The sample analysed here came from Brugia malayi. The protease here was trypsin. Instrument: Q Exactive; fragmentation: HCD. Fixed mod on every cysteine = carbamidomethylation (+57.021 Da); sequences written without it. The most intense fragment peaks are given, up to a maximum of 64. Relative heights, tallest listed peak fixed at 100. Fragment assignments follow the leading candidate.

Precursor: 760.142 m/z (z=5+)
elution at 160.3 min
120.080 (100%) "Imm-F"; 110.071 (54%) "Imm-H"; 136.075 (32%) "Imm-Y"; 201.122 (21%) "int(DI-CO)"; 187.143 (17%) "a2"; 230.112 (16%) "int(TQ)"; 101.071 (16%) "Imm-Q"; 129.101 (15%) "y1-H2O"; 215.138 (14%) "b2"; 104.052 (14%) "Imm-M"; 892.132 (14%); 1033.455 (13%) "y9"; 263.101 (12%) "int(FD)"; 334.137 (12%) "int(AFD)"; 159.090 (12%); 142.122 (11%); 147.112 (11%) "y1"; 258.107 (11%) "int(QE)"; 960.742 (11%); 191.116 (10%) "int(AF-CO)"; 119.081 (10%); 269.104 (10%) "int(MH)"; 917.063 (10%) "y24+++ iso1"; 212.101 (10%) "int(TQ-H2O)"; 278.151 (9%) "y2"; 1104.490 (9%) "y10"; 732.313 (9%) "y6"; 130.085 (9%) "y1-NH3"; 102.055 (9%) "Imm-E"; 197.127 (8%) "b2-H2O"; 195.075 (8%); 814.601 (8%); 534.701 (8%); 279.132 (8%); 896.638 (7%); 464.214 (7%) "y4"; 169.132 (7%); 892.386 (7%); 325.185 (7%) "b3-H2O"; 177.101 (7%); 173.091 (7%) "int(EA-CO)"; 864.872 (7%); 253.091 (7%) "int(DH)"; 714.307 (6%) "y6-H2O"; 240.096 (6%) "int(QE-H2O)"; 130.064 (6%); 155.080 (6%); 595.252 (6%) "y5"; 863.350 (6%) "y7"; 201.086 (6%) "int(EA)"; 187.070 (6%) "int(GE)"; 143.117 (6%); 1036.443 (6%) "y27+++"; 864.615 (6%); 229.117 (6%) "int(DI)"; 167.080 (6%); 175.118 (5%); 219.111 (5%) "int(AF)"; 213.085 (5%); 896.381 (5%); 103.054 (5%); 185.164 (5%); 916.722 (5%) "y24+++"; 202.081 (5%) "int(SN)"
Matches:
1) ITQEAFDIMGFEDHETHDLYSNVAGIMHMGEMK | 90%
Molecular formula: C164H246N42O54S4
Calculated monoisotopic mass: 3795.6677 Da
Explained intensity: 75%
Cleavages seen: 11 of 32
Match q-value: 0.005
Species: Brugia malayi
Observed mass: 3795.674 Da
Order not shown by the fragments: I1-T2, Q3-F6, D7-M9, G10-V23, G25-I26, G30-E31